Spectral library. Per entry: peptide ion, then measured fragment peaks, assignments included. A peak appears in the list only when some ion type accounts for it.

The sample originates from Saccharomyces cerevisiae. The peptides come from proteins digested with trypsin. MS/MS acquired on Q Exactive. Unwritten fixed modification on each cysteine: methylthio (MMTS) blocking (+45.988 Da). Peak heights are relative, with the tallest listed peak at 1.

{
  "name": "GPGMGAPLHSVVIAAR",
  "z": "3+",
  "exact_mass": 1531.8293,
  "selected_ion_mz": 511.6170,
  "mz_values": [110.071,127.086,155.081,161.074,175.119,185.164,189.068,212.102,213.159,226.117,246.089,251.148,343.142,348.200,417.748,426.755,430.276,522.815,529.346,531.823,567.339,595.850,628.410,661.366,689.882,715.442,852.501,965.576,1062.638],
  "intensity_values": [0.45,0.50,0.32,0.06,0.21,1.00,0.04,0.35,0.29,0.11,0.14,0.08,0.06,0.03,0.15,0.27,0.10,0.13,0.24,0.25,0.06,0.11,0.18,0.08,0.17,0.71,0.31,0.10,0.30],
  "ion": ["Imm-H","a2","b2","internal GM-CO","y1","internal VI-CO","internal GM","b3","internal VI","internal GAP","internal GMG","internal LH","b4","internal PLH","y8-H2O(2+)","y8(2+)","y4","y10-H2O(2+)","y5","y10(2+)","y11(2+)","y12(2+)","y6","y13(2+)","y14(2+)","y7","y8","y9","y10"]
}
ID confidence: 0.99

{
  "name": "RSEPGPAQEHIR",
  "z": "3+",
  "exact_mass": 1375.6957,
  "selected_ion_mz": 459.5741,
  "mz_values": [101.071,102.055,110.071,175.118,189.087,217.081,271.174,312.656,373.182,425.259,509.240,527.256,554.299,665.333,667.351,682.358,695.344,736.369,753.401],
  "intensity_values": [0.15,0.08,0.38,0.41,0.29,0.19,0.04,0.05,0.23,0.17,0.06,1.00,0.28,0.06,0.07,0.33,0.15,0.06,0.29],
  "ion": ["Imm-Q","Imm-E","Imm-H","y1","internal SE-CO","internal SE","y2-NH3","b6(2+)","b3","y3","b5-H2O","b5","y4","y5-NH3","a7","y5","b7","y6-NH3","y6"]
}
ID confidence: 0.99

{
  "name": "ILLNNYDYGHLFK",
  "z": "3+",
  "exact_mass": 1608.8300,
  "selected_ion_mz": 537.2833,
  "mz_values": [120.080,129.102,130.086,136.075,147.112,199.180,227.175,228.133,294.180,601.344,764.409,879.431,1042.493,1156.525],
  "intensity_values": [0.17,0.36,0.10,0.42,0.12,1.00,0.51,0.15,0.13,0.11,0.35,0.41,0.12,0.11],
  "ion": ["Imm-F","y1-H2O","y1-NH3","Imm-Y","y1","a2","b2","internal LN","y2","y5","y6","y7","y8","y9"]
}
ID confidence: 0.99